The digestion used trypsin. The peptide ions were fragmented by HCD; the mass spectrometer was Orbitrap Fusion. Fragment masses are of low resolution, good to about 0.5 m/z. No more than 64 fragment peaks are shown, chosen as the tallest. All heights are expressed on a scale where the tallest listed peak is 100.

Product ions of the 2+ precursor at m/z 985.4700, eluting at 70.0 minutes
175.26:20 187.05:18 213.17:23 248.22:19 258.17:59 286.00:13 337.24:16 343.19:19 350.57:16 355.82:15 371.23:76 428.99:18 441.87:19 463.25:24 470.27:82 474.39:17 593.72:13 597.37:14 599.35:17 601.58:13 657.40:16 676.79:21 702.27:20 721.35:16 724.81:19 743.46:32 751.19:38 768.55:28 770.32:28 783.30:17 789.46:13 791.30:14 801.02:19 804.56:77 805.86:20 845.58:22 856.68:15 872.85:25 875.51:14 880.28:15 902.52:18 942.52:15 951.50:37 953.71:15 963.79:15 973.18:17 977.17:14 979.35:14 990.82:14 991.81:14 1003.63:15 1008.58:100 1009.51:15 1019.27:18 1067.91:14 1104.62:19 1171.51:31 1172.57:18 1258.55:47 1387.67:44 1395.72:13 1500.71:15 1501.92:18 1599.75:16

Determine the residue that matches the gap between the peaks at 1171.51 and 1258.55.
The gap equals 87.04 and corresponds to serine (S), which has a residue mass of 87.03.

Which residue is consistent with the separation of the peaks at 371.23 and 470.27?
The peaks are 99.04 apart, matching valine (V) with residue mass 99.07.

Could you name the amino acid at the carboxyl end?
Arginine, symbol R.

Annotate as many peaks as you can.
y1 (175.26), b2 (187.05), b3 (258.17), a4 (343.19), b4 (371.23), y3 (463.25), b5 (470.27), y12^2+ (751.19), y6 (804.56), y7 (951.50), y8 (1008.58), y8 13C (1009.51), y9 (1171.51), y9 13C (1172.57), y10 (1258.55), y11 (1387.67), y12 (1500.71), y13 (1599.75)

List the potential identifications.
* DAAIVLESYGFPDEC[Carbamidomethyl]KR (almost certain, 99%)

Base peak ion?
At m/z 1008.58 the ion is y8, which denotes the last 8 residues (GFPDECKR), charge 1+.

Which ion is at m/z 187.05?
Peak at m/z 187.05, assigned b2: the first 2 residues (DA), charge 1+.